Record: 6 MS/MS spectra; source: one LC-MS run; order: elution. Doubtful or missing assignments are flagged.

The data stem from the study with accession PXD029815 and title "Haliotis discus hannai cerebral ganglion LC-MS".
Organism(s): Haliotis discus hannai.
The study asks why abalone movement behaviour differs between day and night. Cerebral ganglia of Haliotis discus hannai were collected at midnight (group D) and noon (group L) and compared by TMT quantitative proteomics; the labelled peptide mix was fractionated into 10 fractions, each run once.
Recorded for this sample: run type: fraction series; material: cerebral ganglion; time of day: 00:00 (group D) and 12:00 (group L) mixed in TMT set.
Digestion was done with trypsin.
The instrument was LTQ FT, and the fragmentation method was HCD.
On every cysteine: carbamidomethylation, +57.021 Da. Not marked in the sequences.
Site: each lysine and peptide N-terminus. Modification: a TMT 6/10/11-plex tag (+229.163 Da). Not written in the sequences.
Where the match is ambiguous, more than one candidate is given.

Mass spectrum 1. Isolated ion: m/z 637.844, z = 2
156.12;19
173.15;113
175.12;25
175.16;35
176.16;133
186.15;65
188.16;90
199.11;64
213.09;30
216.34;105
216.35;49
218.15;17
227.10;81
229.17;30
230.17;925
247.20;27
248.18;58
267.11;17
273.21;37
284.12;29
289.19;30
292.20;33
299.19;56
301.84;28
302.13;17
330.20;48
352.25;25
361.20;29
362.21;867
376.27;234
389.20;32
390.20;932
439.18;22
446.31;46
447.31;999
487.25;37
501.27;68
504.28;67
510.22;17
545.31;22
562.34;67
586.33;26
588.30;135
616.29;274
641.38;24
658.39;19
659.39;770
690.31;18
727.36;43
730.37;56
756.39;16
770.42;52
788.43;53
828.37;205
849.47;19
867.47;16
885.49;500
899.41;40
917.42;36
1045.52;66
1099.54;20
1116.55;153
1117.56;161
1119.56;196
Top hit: CPEPDAK 90%
Intensity explained: 76% | Cleavages seen: 6 of 6 | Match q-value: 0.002
Fragment assignments:
376.27	y1
447.31	y2
562.34	y3
659.39	y4
330.20	y4(2+)
788.43	y5
885.49	y6
390.20	b1
487.25	b2
616.29	b3
828.37	b5
899.41	b6
545.31	y3-NH3
641.38	y4-H2O
770.42	y5-H2O
867.47	y6-H2O
362.21	a1
588.30	a3
199.11	internal-PE-CO
213.09	internal-PD
227.10	internal-PE
284.12	internal-PDA
439.18	internal-PEPD
510.22	internal-PEPDA
230.17	whole tag

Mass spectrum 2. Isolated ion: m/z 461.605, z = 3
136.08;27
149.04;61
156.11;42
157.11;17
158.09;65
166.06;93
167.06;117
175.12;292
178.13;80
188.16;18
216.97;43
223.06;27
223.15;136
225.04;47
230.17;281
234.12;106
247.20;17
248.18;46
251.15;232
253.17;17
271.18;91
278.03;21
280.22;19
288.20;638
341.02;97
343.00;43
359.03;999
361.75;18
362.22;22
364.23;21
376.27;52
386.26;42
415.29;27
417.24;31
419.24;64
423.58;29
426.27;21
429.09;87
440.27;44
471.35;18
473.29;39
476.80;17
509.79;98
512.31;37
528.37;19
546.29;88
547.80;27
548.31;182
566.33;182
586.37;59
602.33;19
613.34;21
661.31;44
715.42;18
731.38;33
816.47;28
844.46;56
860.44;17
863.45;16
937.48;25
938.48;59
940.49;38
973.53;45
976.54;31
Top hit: KYETDIR 85%; alternatively another sequence or form 15%
Intensity explained: 31% | Cleavages seen: 3 of 6 | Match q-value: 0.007
Fragment assignments:
175.12	y1
288.20	y2
440.27	b3(2+)
548.31	b5(2+)
157.11	y1-H2O
158.09	y1-NH3
271.18	y2-NH3
136.08	imm Y
230.17	whole tag

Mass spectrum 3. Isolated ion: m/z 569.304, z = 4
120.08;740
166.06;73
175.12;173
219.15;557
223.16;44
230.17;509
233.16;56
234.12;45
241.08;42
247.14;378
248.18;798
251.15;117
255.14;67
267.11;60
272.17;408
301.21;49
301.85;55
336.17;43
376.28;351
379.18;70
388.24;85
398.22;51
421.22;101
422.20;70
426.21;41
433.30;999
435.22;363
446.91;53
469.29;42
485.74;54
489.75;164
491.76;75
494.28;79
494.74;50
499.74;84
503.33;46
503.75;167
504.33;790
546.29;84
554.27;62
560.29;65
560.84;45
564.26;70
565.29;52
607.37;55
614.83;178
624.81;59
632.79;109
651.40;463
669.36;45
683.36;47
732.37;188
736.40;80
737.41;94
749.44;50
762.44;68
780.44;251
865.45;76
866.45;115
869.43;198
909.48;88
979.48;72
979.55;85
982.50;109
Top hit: VFIHGTGATDHEEFAGK 90%
Intensity explained: 42% | Cleavages seen: 7 of 16 | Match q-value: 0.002
Fragment assignments:
376.28	y1
433.30	y2
504.33	y3
651.40	y4
780.44	y5
909.48	y6
614.83	b10(2+)
683.36	b11(2+)
762.44	y5-H2O
398.22	internal-FIH
120.08	imm F
230.17	whole tag

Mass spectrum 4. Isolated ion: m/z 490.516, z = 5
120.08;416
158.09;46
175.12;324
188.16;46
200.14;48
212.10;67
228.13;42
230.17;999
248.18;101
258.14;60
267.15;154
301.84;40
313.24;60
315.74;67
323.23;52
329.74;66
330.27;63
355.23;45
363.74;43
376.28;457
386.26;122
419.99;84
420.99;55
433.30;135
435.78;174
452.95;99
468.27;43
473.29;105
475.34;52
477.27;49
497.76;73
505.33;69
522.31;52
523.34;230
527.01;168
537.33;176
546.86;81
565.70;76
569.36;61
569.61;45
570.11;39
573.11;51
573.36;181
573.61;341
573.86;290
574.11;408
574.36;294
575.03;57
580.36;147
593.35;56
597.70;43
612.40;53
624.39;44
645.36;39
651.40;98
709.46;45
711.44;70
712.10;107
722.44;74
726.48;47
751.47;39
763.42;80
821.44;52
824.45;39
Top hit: AKPDEKPVGLPPKR 35%; alternatively another sequence or form 65%
Fragment assignments:
175.12	y1
726.48	y4
363.74	y4(2+)
546.86	y8(2+)
527.01	y10(3+)
597.70	y12(3+)
329.74	b2(2+)
435.78	b4(2+)
452.95	b6(3+)
537.33	b9(3+)
575.03	b10(3+)
158.09	y1-NH3
612.40	y3-NH3
709.46	y4-NH3
355.23	y4-NH3(2+)
230.17	whole tag

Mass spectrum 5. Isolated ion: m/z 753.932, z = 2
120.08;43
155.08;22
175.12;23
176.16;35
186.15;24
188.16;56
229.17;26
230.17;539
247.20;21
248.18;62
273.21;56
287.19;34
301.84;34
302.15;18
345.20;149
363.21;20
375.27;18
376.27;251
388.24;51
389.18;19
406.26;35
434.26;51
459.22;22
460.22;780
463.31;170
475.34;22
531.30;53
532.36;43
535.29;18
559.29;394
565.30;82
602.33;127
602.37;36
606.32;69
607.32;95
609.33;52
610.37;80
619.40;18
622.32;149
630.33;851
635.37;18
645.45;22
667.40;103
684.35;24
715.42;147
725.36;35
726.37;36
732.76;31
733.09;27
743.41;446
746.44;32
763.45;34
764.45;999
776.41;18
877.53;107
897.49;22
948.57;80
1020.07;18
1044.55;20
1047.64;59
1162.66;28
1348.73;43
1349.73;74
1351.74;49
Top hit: DDVALPGFSK 99%
Intensity explained: 78% | Cleavages seen: 9 of 9 | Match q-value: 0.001
Fragment assignments:
376.27	y1
463.31	y2
610.37	y3
667.40	y4
764.45	y5
877.53	y6
948.57	y7
1047.64	y8
1162.66	y9
345.20	b1
460.22	b2
559.29	b3
630.33	b4
743.41	b5
897.49	b7
1044.55	b8
746.44	y5-H2O
531.30	a3
602.33	a4
715.42	a5
155.08	internal-PG
302.15	internal-PGF
389.18	internal-PGFS
120.08	imm F
230.17	whole tag

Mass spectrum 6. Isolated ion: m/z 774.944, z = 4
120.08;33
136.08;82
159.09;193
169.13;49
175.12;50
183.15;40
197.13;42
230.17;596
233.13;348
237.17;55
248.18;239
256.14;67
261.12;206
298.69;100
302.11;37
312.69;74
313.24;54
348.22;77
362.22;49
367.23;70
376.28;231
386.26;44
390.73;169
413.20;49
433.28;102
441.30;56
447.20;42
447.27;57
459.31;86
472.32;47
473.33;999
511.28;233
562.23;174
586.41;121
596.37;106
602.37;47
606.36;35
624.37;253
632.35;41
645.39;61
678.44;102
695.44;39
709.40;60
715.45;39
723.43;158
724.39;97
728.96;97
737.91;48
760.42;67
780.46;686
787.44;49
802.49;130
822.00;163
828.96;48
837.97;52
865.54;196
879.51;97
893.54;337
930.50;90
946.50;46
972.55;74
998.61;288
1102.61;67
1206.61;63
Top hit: HGSLVGIPYWDWTKPVSELPK 99%
Intensity explained: 83% | Cleavages seen: 17 of 20 | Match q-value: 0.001
Fragment assignments:
376.28	y1
473.33	y2
237.17	y2(2+)
586.41	y3
715.45	y4
802.49	y5
998.61	y7
678.44	y8(2+)
728.96	y9(2+)
822.00	y10(2+)
879.51	y11(2+)
972.55	y12(2+)
1102.61	y14(2+)
367.23	b1
511.28	b3
256.14	b3(2+)
624.37	b4
312.69	b4(2+)
723.43	b5
362.22	b5(2+)
780.46	b6
390.73	b6(2+)
893.54	b7
447.27	b7(2+)
606.36	b4-H2O
596.37	a4
695.44	a5
865.54	a7
169.13	internal-PV-CO
197.13	internal-PV
233.13	internal-PY-CO
261.12	internal-PY
302.11	internal-WD
413.20	internal-PVSE
441.30	internal-TK-H2O
447.20	internal-PYW
459.31	internal-TK
562.23	internal-PYWD
645.39	internal-WTK
760.42	internal-DWTK
136.08	imm Y
159.09	imm W
230.17	whole tag